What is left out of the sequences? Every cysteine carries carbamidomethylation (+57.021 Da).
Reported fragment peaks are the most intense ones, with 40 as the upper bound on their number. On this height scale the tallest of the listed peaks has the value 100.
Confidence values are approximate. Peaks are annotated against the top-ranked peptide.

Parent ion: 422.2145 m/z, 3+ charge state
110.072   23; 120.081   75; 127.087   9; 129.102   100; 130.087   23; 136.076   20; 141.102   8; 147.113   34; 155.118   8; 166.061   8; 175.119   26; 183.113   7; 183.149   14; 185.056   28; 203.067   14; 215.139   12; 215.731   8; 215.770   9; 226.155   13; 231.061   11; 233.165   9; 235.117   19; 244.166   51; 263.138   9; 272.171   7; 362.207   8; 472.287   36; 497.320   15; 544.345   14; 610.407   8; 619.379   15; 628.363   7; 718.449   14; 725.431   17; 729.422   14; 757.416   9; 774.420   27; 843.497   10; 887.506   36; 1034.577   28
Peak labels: y1 (175.119), y6 (774.420), y7 (887.506), y8 (1034.577), b2 (231.061), a2 (203.067), imm(F) (120.081)
Suggested sequence: DDFIEKDRAR
Certainty: probable
Molecular formula: C53H85N17O19
Explained intensity: 27%
Backbone bonds with an ion: 4 of 9

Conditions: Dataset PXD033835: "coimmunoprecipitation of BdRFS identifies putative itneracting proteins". The biological material was derived from Brachypodium distachyon. Sample conditions: material: leaf; health: healthy; extract: co-immunoprecipitation eluate, in-gel trypsin digest. Digestion: trypsin. Recorded on Q Exactive HF. Note that fragments of known charge are reported as if singly charged.